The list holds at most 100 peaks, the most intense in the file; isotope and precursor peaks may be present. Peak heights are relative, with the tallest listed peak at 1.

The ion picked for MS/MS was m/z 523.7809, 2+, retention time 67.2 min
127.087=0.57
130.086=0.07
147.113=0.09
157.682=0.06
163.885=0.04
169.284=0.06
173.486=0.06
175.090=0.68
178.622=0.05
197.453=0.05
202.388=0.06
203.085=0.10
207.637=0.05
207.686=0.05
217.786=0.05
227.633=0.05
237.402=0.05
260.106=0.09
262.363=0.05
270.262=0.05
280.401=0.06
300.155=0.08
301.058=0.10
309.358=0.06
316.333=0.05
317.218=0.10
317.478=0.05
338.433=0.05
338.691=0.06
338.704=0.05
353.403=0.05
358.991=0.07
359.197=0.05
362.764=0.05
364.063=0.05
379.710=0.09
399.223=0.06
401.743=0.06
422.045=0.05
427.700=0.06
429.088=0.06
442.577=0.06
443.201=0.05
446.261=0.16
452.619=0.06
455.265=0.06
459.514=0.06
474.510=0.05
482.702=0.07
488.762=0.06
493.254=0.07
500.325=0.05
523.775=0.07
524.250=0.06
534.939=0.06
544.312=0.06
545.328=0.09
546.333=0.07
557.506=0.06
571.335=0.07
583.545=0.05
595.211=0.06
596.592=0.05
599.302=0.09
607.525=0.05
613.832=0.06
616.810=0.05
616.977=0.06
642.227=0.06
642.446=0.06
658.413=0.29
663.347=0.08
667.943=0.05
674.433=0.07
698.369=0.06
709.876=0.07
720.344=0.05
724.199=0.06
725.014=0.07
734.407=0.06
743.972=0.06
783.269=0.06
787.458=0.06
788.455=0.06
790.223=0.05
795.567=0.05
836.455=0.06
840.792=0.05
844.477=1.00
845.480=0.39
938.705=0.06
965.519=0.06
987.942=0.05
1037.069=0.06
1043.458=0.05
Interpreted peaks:
147.11  y1 +K
317.22  y3 +AV
446.26  y4 +E
545.33  y5 +V
658.41  y6 +L
787.46  y7 +E
844.48  y8 +G
203.09  b2 +AM
260.11  b3 +G
130.09  y1-NH3
175.09  a2
300.16  GEL internal
399.22  GELV internal
788.46  y7 13C
845.48  y8 13C
Potential peptides:
* AMGELVEAVK, firm
Modified residues: none
Molecular formula: C45H79N11O15S
Monoisotopic mass: 1045.5478 Da
Bond coverage: 7 of 9
Species: Chlamydomonas reinhardtii
Measured neutral mass: 1045.547 Da
Residues whose order the peaks leave open: A1-M2, A8-V9

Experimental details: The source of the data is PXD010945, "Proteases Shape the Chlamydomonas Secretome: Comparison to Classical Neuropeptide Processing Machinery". The sample material stems from Chlamydomonas reinhardtii. Conditions of this sample: material: soluble secretome of mating gametes; extract: SDS-PAGE gel slice, tryptic digest. enzyme=trypsin. The mass spectrometer used for acquisition was Orbitrap Fusion.